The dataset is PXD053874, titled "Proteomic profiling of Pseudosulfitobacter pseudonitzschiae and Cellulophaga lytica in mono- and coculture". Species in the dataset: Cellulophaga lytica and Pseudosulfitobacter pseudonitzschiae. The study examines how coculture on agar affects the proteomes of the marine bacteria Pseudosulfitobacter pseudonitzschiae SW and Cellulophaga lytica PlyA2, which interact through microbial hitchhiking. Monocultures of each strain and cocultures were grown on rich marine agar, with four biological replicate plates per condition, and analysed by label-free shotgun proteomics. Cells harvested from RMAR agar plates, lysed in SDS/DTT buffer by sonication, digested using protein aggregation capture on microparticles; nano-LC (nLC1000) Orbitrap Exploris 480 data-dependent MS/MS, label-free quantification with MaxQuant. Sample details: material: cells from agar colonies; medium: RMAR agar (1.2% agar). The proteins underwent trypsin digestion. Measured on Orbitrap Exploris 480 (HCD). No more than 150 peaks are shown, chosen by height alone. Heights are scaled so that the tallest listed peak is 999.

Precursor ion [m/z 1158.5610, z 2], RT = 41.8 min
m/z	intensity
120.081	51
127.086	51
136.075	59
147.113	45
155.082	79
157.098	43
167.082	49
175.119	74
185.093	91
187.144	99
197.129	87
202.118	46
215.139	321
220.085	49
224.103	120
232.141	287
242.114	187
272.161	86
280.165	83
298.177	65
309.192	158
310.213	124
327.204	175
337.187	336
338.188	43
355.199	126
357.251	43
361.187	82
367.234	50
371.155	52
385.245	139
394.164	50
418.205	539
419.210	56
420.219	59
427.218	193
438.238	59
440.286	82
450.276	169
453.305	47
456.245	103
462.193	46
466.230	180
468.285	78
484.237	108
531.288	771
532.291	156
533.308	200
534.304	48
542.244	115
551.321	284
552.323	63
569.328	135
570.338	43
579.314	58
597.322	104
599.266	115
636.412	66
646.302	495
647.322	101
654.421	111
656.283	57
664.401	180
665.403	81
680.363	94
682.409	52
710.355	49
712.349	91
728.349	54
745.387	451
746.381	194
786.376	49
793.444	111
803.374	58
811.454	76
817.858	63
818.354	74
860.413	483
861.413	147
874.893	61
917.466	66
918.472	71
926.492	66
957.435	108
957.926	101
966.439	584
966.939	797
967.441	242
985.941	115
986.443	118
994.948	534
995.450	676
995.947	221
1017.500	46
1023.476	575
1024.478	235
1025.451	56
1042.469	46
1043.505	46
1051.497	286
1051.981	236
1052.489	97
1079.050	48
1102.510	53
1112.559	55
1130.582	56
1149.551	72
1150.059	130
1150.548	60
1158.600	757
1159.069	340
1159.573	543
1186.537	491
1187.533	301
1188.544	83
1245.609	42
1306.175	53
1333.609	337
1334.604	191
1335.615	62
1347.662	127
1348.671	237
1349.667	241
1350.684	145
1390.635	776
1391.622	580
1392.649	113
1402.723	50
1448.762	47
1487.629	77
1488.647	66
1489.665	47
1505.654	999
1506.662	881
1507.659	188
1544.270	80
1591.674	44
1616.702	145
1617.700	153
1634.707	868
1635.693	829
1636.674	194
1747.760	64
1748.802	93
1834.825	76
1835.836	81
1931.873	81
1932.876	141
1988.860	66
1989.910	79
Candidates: {"LTIGPSIEN(deam)GFYYDVDLGEGR": "very strong, 99%"}
Chemical formula: C104H154N24O36
Error: +5.0 ppm
Explained intensity: 66%
Measured neutral mass: 2315.107 Da
Stretches of unproven order: L1-T2, V15-D16
Peak assignments: 120.081 [immonium F] | 127.086 [int. GP-CO] | 136.075 [immonium Y] | 155.082 [int. GP] | 157.098 [int. PS-CO] | 167.082 [int. PS-H2O] | 175.119 [y1] | 185.093 [int. PS] | 187.144 [a2] | 197.129 [b2-H2O] | 215.139 [b2] | 224.103 [int. GPS-H2O] | 232.141 [y2] | 242.114 [int. GPS] | 272.161 [int. TIG] | 280.165 [int. PSI-H2O] | 298.177 [int. PSI] | 310.213 [b3-H2O] | 355.199 [int. IGPS] | 357.251 [a4] | 361.187 [y3] | 367.234 [b4-H2O] | 385.245 [b4] | 418.205 [y4] | 419.210 [y4 M+1] | 427.218 [int. PSIE] | 531.288 [y5] | 532.291 [y5 M+1] | 542.244 [int. PSIEN(deam)] | 551.321 [b6-H2O] | 552.323 [b6-H2O M+1] | 569.328 [b6] | 599.266 [int. PSIEN(deam)G] | 654.421 [a7] | 664.401 [b7-H2O] | 665.403 [b7-H2O M+1] | 682.409 [b7] | 728.349 [y7-NH3] | 745.387 [y7] | 793.444 [b8-H2O] | 811.454 [b8] | 817.858 [y14²⁺] | 818.354 [y14²⁺ M+1] | 860.413 [y8] | 861.413 [y8 M+1] | 926.492 [b9] | 957.435 [y17-H2O²⁺] | 966.439 [y17²⁺] | 966.939 [y17²⁺ M+1] | 967.441 [y17²⁺ M+2] | 985.941 [y18-H2O²⁺] | 986.443 [y18-H2O²⁺ M+1] | 994.948 [y18²⁺] | 995.450 [y18²⁺ M+1] | 995.947 [y18²⁺ M+2] | 1023.476 [y9] | 1024.478 [y9 M+1] | 1042.469 [y19-H2O²⁺] | 1051.497 [y19²⁺] | 1112.559 [b11-H2O] | 1130.582 [b11] | 1149.551 [p-H2O²⁺] | 1150.059 [p-NH3²⁺] | 1186.537 [y10] | 1187.533 [y10 M+1] | 1188.544 [y10 M+2] | 1333.609 [y11] | 1334.604 [y11 M+1] | 1335.615 [y11 M+2] | 1390.635 [y12] | 1487.629 [y13-H2O] | 1505.654 [y13] | 1506.662 [y13 M+1] | 1507.659 [y13 M+2] | 1616.702 [y14-H2O] | 1617.700 [y14-H2O M+1] | 1634.707 [y14] | 1747.760 [y15] | 1834.825 [y16] | 1835.836 [y16 M+1] | 1931.873 [y17] | 1932.876 [y17 M+1] | 1988.860 [y18]